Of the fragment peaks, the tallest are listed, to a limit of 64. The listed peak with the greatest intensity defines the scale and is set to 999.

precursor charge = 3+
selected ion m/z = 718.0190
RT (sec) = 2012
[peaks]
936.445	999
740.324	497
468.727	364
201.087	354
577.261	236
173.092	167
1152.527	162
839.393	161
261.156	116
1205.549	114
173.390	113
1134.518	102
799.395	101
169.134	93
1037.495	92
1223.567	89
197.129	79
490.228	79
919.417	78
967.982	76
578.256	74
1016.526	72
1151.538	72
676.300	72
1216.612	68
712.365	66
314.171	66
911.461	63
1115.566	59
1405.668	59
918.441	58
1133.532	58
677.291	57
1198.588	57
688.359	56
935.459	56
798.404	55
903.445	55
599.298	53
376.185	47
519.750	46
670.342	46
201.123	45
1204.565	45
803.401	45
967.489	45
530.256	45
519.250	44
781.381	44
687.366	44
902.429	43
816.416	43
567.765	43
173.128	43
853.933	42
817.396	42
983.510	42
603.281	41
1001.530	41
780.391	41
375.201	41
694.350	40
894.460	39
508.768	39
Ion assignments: y2 +NK at 261.156, y3 +N at 375.201, y4 +N(deam) at 490.228, y5 +S at 577.261, y6 +Y at 740.324, y7 +V at 839.393, y8 +P at 936.445, y8 2+ at 468.727, y9 +T at 1037.495, y9 2+ at 519.250, y10 +N at 1151.538, b2 +AE at 201.087, b3 +L at 314.171, b8 at 817.396, b10 +LA at 1001.530, b11 +N at 1115.566, b12 +T at 1216.612, y8-H2O at 918.441, y8-NH3 at 919.417, y10-H2O at 1133.532, y10-NH3 at 1134.518, y10-NH3 2+ at 567.765, y11-H2O at 1204.565, y11-NH3 at 1205.549, y11-NH3 2+ at 603.281, y13-NH3 at 1405.668, y15-NH3 2+ at 803.401, y18-H2O 2+ at 967.489, y18-NH3 2+ at 967.982, b8-H2O at 799.395, b10-H2O at 983.510, b12-H2O at 1198.588, a2 at 173.092, PV-CO internal at 169.134, SL-CO internal at 173.128, PV internal at 197.129, SL internal at 201.123, PVYSN(deam)N internal at 676.300, y9 2+ isotope at 519.750
Ranked matches:
- AELN(deam)TSLSLANTPVYSN(deam)NNK: weak, 40%
- AELN(deam)TSLSLANTPVYSNN(deam)NK: very weak, 35%
- AELNTSLSLAN(deam)TPVYSN(deam)NNK: very weak, 10%
- AELNTSLSLAN(deam)TPVYSNN(deam)NK: very weak, 10%
Protein: Periplasmic oligopeptide-binding protein (oppA, A0A0D8FXN5) | Position in protein: 106-125 | Organism: Ferrimicrobium acidiphilum | Neutral mass: 2151.035 Da

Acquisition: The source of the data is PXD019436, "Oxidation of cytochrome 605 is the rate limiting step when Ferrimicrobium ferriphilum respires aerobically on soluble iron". The biological source of the sample is Ferrimicrobium acidiphilum DSM 19497. Sample details: run type: fraction series; strain: DSM 19497; material: cells; fraction: basic reverse phase fraction 08. Digest: trypsin. Run on Orbitrap Fusion, fragmented with HCD.